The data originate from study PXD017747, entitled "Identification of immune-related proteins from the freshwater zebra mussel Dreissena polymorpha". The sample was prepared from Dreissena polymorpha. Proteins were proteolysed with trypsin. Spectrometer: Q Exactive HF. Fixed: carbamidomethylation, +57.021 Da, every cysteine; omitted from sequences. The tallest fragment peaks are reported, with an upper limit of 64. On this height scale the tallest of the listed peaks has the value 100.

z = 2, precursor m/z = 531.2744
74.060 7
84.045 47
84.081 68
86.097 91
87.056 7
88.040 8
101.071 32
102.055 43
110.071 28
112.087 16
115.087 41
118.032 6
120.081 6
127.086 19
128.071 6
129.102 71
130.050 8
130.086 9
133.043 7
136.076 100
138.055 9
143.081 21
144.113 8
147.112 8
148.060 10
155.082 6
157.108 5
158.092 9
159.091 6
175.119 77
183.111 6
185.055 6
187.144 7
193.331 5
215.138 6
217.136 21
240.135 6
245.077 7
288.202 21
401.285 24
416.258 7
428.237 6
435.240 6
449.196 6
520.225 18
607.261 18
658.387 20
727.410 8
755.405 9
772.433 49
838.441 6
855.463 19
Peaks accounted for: y1 +R at 175.119, y2 +L at 288.202, y3 +L at 401.285, y5 +QE at 658.387, y6 +N at 772.433, b2 +AA at 143.081, y1-H2O at 157.108, y1-NH3 at 158.092, y6-NH3 at 755.405, y7-CH4SO at 855.463, a2 at 115.087, imm E-H2O at 84.045, imm L/I at 86.097, imm N at 87.056, imm Q at 101.071, imm E at 102.055, imm R-NH3 at 112.087
Rank 1: AAM(ox)NQELLR, probability 99%
PTMs: oxidation on M3; Mass error: +0.7 ppm; Protein match: UTP--glucose-1-phosphate uridylyltransferase (DPMN_088447, A0A9D4QXW2); Taxon: Dreissena polymorpha